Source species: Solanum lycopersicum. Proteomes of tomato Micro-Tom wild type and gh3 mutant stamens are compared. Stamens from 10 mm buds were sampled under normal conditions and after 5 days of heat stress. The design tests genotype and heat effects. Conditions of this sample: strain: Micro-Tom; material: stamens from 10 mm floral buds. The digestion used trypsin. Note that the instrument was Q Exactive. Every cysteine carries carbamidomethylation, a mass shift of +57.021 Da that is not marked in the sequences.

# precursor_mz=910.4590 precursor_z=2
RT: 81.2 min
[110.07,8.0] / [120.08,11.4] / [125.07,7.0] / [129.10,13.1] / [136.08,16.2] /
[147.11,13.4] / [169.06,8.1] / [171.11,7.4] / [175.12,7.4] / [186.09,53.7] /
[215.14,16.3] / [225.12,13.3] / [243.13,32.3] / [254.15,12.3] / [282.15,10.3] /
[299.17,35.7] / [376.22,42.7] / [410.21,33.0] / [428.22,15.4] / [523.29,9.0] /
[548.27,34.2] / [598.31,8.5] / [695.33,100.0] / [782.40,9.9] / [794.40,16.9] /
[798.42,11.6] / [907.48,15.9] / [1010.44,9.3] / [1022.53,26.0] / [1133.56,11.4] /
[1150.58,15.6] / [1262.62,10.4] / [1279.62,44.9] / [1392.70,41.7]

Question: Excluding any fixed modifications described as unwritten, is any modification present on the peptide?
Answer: No, none.

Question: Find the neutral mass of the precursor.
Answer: Subtract 1.00728 from the m/z and multiply the result by 2: 1818.903 Da.

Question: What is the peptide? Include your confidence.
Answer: ELGQLEQDLVFGDAGTK (strong)

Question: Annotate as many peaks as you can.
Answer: {"147.11": "y1", "376.22": "y4", "548.27": "y6", "695.33": "y7", "794.40": "y8", "907.48": "y9", "1022.53": "y10", "1150.58": "y11", "1279.62": "y12", "1392.70": "y13", "243.13": "b2", "428.22": "b4", "129.10": "y1-H2O", "1133.56": "y11-NH3", "225.12": "b2-H2O", "282.15": "b3-H2O", "410.21": "b4-H2O", "523.29": "b5-H2O", "215.14": "a2", "171.11": "internal LG", "186.09": "internal GQ", "299.17": "internal LGQ", "120.08": "immonium F"}